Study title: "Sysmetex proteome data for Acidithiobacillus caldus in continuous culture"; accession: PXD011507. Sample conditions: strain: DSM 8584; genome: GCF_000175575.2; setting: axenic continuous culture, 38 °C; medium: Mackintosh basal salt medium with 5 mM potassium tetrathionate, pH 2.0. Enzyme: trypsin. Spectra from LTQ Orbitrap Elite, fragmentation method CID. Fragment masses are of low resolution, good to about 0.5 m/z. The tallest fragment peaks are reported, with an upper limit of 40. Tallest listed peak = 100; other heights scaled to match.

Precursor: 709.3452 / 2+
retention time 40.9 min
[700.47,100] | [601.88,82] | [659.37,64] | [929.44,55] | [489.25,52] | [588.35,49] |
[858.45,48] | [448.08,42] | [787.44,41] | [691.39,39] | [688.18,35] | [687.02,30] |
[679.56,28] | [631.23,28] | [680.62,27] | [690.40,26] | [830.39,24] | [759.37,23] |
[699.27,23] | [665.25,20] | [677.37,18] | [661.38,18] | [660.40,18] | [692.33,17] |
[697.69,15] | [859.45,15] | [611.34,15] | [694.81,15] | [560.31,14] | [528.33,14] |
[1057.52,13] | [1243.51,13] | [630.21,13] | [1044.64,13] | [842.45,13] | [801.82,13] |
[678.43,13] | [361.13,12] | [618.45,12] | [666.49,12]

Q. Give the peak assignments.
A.
y3 +DAR: 361.13
y5 +VQ: 588.35
y6 +A: 659.37
y7 +Q: 787.44
y8 +A: 858.45
y10 +DA: 1044.64
b5: 560.31
b6 +A: 631.23
b7 +Q: 759.37
b8 +A: 830.39
b10 +VQ: 1057.52
b12 +DA: 1243.51
y4 or b4: 489.25
y9 or b9: 929.44
prec-H2O²⁺: 700.47
y6 isotope: 660.40
y8 isotope: 859.45

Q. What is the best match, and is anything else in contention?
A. MLEDAAQAVQDAR
Conf.: firm

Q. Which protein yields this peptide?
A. Cation-binding protein (BAE27_10870, A0A1E7YL34), residues 19 to 31; it is shared, with other genes numbering 1.